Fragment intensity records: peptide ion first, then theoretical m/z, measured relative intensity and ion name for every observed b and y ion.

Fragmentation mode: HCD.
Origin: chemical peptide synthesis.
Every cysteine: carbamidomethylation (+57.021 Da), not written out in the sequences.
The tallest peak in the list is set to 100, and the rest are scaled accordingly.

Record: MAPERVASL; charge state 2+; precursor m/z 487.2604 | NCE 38
132.10 18 y1
203.08 13 b2
219.13 15 y2
290.17 1 y3
386.22 21 y7++
389.24 1 y4
545.34 17 y5
585.28 3 b5
674.38 36 y6
684.35 3 b6
755.39 2 b7
771.44 100 y7
842.47 17 y8

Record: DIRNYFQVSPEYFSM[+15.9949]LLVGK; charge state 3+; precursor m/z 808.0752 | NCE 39
147.11 32 y1
204.13 71 y2
229.12 13 b2
303.20 46 y3
331.67 4 b5++
385.22 15 b3
405.20 8 b6++
416.29 18 y4
469.23 6 b7++
499.26 17 b4
518.76 6 b8++
529.37 14 y5
562.28 5 b9++
650.34 6 y11++
662.33 83 b5
743.39 5 y13++
763.44 18 y7
809.39 80 b6
937.45 100 b7
1036.52 22 b8
1073.57 12 y9
1123.55 26 b9
1299.67 5 y11
1349.65 5 b11

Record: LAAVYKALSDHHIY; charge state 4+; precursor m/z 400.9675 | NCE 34
182.08 100 y1
185.13 69 b2
256.17 32 b3
285.15 7 y4++
295.17 38 y2
355.23 7 b4
386.17 10 y6++
416.21 5 y10+++
432.22 66 y3
442.72 8 y7++
472.91 6 y12+++
518.30 2 b5
542.28 53 y9++
569.28 51 y4
623.81 46 y10++
646.39 7 b6
673.35 14 y11++
684.31 10 y5
708.87 9 y12++
717.43 6 b7
771.34 42 y6
884.43 33 y7
955.46 67 y8
1083.56 18 y9
1169.63 3 b11
1246.62 4 y10

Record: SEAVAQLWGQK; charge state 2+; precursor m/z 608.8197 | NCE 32
147.11 10 y1
217.08 100 b2
275.17 4 y2
288.12 98 b3
332.19 34 y3
387.19 10 b4
415.73 1 y7++
458.22 3 b5
465.26 1 y8++
518.27 36 y4
586.28 2 b6
631.36 25 y5
699.37 2 b7
759.41 22 y6
830.45 97 y7
929.52 32 y8
1000.56 45 y9

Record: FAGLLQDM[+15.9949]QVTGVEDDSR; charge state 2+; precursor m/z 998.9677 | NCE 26
175.12 6 y1
219.11 9 b2
262.15 33 y2
276.13 32 b3
377.18 15 y3
389.22 36 b4
492.20 20 y4
502.30 21 b5
621.25 58 y5
630.36 10 b6
720.32 11 y6
745.39 10 b7
748.32 8 y13++
777.34 58 y7
804.86 17 y14++
861.40 5 y15++
878.39 100 y8
889.91 11 y16++
892.42 6 b8
925.43 5 y17++
977.45 30 y9
1020.48 9 b9
1105.51 22 y10
1119.55 16 b10
1220.60 5 b11
1252.55 22 y11
1277.62 2 b12
1367.57 35 y12
1376.69 7 b13
1495.63 40 y13
1505.73 3 b14
1608.72 18 y14
1620.76 1 b15
1735.78 1 b16

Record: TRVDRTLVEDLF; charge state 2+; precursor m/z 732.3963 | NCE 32
166.09 10 y1
258.16 3 b2
279.17 3 y2
421.75 1 b7++
471.28 5 b8++
472.25 11 b4
535.80 10 b9++
593.31 100 b10++
628.35 1 b5
649.86 10 b11++
681.87 2 y11++
992.54 10 y8
1206.64 4 y10

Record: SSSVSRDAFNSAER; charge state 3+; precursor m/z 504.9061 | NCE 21
175.07 18 b2
175.12 2 y1
262.10 2 b3
288.64 6 y5++
304.16 1 y2
361.17 2 b4
362.17 5 y6++
375.20 8 y3
395.69 5 b8++
462.23 19 y4
469.22 5 b9++
526.24 4 b10++
533.26 3 y9++
569.76 1 b11++
576.27 23 y5
576.77 41 y10++
626.31 41 y11++
669.82 100 y12++
713.34 12 y13++
723.34 5 y6
790.37 10 b8
937.44 5 b9

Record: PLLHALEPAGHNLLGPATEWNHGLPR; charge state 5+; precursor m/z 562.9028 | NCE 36
175.12 39 y1
211.14 70 b2
231.15 34 b4++
266.67 37 b5++
272.17 70 y2
290.17 26 y5++
323.21 12 b6++
324.23 9 b3
379.55 11 b11+++
387.73 45 b7++
417.56 26 b12+++
436.26 13 b8++
442.28 100 y4
461.29 37 b4
500.28 12 b10++
532.32 63 b5
555.28 15 y9++
568.81 31 b11++
579.34 63 y5
590.80 11 y10++
625.84 40 b12++
639.32 51 y11++
645.41 23 b6
667.83 35 y12++
693.38 69 y6
724.38 13 y13++
760.39 10 y21+++
774.45 30 b7
879.46 72 y7
879.46 72 b25+++
1008.50 40 y8
1109.55 23 y9
1180.59 14 y10
1334.66 10 y12

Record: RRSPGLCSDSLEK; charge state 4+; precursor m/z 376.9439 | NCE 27
147.11 64 y1
276.16 23 y2
277.66 51 b5++
334.20 100 b6++
389.24 21 y3
414.22 68 b7++
457.73 26 b8++
476.27 53 y4
515.25 50 b9++
558.76 10 b10++
591.30 13 y5

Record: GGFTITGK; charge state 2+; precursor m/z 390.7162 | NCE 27
115.05 13 b2
147.11 9 y1
204.13 29 y2
209.64 1 y4++
260.16 2 y5++
262.12 9 b3
305.18 72 y3
333.69 13 y6++
362.21 1 y7++
363.17 7 b4
418.27 53 y4
476.25 1 b5
519.31 100 y5
577.30 1 b6
634.32 1 b7
666.38 17 y6
723.40 1 y7